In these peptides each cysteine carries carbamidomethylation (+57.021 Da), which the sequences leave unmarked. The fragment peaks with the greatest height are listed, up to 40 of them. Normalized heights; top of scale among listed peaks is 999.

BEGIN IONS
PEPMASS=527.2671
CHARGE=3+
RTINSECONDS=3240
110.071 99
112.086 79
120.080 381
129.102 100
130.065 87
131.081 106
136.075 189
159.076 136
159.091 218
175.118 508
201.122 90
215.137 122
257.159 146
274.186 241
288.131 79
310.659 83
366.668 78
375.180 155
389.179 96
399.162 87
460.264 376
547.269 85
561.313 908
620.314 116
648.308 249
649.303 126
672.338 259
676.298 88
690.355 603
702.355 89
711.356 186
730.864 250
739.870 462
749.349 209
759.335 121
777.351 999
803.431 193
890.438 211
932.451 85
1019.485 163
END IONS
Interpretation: TGGRFEELETWVR
Confidence: 0.99
Competing matches: none in contention
Modifications: none; Theoretical neutral mass: 1578.7791 Da; Precursor mass error: +0.3 ppm; Backbone bonds with an ion: 9 of 12; From protein: Rieske domain-containing protein (ASPBRDRAFT_43625, A0A1L9UKJ0); Protein positions: 325-337; Species: Aspergillus brasiliensis; Neutral mass: 1578.779 Da; Residues whose order the peaks leave open: G3-E6
Fragment assignments:
immonium R-17: 112.09
immonium F: 120.08
a2: 131.08
b2: 159.08
immonium W: 159.09
y1: 175.12
y2-17: 257.16
y2: 274.19
internal-TW: 288.13
b7^2: 389.18
y3: 460.26
y4: 561.31
a6: 620.31
b6: 648.31
y5-18: 672.34
y5: 690.36
y11-18^2: 702.36
y11^2: 711.36
y12-18^2: 730.86
y12^2: 739.87
b7-18: 759.34
b7: 777.35
y6: 803.43
b8: 890.44
b9: 1019.49

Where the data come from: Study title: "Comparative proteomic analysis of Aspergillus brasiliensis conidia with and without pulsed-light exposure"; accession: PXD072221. Sample source (organism): Aspergillus brasiliensis CBS 101740. Sample conditions: strain: CBS 101740; material: conidia; treatment: pulsed light; dose: 1.24 J/cm2. Proteins were cut into peptides with trypsin. MS instrument: Q Exactive HF.